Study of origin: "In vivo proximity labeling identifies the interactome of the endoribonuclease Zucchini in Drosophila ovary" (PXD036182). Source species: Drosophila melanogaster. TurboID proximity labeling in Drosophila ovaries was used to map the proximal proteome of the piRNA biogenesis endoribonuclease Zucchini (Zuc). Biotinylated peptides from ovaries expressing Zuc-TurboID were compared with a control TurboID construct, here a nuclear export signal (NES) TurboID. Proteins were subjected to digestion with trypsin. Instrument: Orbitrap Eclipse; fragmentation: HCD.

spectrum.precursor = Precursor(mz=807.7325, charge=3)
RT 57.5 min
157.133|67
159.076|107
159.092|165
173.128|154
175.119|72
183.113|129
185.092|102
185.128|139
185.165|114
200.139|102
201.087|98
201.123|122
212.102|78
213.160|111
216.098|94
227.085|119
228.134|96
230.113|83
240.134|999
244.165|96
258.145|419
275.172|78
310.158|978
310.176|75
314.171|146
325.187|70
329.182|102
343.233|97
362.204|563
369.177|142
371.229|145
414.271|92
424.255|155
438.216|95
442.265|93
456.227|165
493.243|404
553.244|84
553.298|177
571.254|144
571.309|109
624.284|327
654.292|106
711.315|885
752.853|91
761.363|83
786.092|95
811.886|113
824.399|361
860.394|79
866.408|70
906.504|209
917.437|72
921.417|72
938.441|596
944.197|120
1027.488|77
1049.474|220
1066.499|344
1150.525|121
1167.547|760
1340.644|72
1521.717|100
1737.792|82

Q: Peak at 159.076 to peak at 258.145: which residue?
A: The two peaks differ by 99.069; this matches valine (V), residue mass 99.068.

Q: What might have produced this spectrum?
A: GTVLAELDTK[Biotin]TQNLSMMSQK
Conf.: 90%
Close rivals: none found

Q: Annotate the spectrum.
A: 240.134 is b3-H2O, 711.315 is y6, 1167.547 is y10, 938.441 is y8, 362.204 is y3, 258.145 is b3, 493.243 is y4, 824.399 is y7, 1066.499 is y9, 624.284 is y5, 1049.474 is y9-NH3, 553.298 is b6-H2O, 456.227 is TK[Biotin] internal, 424.255 is b5-H2O, 173.128 is TV-CO internal, 314.171 is LAE internal, 371.229 is b4, 571.254 is DTK[Biotin] internal, 185.128 is LA internal, 183.113 is TV-H2O internal, 201.123 is TV internal, 1150.525 is y10-NH3, 185.165 is VL-CO internal, 811.886 is y12++, 213.160 is VL internal, 571.309 is b6, 159.076 is b2, 200.139 is NL-CO internal, 1521.717 is y11, 201.087 is AE internal, 343.233 is a4, 228.134 is NL internal, 438.216 is TK[Biotin]-H2O internal, 216.098 is SQ internal, 442.265 is b5, 414.271 is a5, 752.853 is y11-NH3++, 553.244 is DTK[Biotin]-H2O internal, 761.363 is y11++, 230.113 is TQ internal, 1737.792 is y13, 860.394 is y13-H2O++, 275.172 is y2, 212.102 is TQ-H2O internal, 917.437 is y14-NH3++, 921.417 is y8-NH3, 157.133 is LA-CO internal

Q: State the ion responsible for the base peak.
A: m/z: 240.134 | Ion: b3-H2O | Description: the first 3 residues (GTV), charge 1+ after loss of water

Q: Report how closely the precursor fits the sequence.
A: Error +0.3 ppm vs. calculated m/z 807.7323.

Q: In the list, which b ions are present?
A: b2, b3, b4, b5 and b6.